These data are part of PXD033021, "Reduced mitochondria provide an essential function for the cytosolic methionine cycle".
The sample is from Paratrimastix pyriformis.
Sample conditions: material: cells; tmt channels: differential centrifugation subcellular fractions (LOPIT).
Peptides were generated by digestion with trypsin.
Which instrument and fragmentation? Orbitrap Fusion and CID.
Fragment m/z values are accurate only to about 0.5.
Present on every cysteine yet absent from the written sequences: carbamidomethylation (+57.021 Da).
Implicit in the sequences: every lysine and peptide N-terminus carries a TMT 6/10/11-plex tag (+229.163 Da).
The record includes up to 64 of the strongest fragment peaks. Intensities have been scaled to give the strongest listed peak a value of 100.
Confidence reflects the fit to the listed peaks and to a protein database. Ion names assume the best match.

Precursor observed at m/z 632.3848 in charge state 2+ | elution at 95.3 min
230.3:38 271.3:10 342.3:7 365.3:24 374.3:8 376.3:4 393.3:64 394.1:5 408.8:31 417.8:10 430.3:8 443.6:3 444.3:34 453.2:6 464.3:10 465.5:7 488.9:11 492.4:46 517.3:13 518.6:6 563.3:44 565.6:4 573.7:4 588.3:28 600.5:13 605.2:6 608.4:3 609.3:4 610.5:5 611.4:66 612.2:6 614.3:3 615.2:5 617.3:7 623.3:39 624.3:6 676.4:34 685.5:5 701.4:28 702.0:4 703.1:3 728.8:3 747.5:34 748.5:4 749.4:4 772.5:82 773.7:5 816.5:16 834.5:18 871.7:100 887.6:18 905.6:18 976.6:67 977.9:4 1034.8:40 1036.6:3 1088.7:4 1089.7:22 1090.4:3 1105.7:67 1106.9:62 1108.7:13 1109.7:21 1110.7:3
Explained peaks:
y4+	430.3
y5+	517.3
y6+	588.3
y7+	701.4
y8+	772.5
y9+	871.7
b1+	393.3
b2+	492.4
b3+	563.3
b4+	676.4
b5+	747.5
b6+	834.5
b7+	905.6
b8+	976.6
b9+	1089.7
b6-H2O+	816.5
b7-H2O+	887.6
a1+	365.3
a2+	464.3
precursor-H2O++	623.3
b5+ M+1	748.5
y8+ M+1	773.7
Sequence: YVALASAAIR (prob. 0.99)
PTMs: only the fixed ones
Chemical formula: C55[13C]4H99N14[15N]O15
Calculated monoisotopic mass: 1262.7550 Da
Error: +0.1 ppm
Intensity explained: 57%
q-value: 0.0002
Protein: Uncharacterized protein (PAPYR_1425, A0ABQ8USX0)
Location: 220-229
Residues the ladder does not order: none